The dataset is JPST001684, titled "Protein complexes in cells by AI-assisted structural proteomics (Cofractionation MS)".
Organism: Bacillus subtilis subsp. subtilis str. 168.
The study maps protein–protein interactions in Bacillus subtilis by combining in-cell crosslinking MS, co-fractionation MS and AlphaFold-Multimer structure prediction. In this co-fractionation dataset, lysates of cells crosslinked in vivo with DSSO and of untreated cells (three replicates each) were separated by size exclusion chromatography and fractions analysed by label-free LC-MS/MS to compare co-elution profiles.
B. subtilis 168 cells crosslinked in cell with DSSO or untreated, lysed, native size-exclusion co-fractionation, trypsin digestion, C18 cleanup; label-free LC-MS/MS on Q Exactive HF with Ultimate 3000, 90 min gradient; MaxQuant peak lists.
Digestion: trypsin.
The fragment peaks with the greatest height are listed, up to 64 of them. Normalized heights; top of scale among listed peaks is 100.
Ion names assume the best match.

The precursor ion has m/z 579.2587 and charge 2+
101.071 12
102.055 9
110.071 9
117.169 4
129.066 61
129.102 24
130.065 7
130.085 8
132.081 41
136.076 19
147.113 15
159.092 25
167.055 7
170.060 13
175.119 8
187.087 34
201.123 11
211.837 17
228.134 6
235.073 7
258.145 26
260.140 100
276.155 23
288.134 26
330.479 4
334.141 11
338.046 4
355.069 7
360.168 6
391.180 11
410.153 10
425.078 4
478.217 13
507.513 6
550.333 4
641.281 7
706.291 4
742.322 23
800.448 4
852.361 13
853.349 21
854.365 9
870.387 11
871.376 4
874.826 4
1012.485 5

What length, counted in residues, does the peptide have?
The peptide is 9 residues long.

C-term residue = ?
K = lysine.

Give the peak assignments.
101.071  immonium Q
102.055  immonium E
129.102  y1-H2O
130.085  y1-NH3
136.076  immonium Y
147.113  y1
159.092  immonium W
258.145  y2-H2O
260.140  a2
276.155  y2
288.134  b2
391.180  y3
478.217  y4
641.281  y5
742.322  y6
852.361  y7-H2O
853.349  y7-NH3
870.387  y7

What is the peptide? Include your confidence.
TWQTYSDEK - very high, 99%

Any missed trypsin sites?
Zero missed sites.

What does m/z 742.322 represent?
For m/z 742.322, the assignment is y6: the last 6 residues (TYSDEK), charge 1+.

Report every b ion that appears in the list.
b2.

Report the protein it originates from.
Galactose-1-phosphate uridylyltransferase (galT, P39575), residues 334 to 342.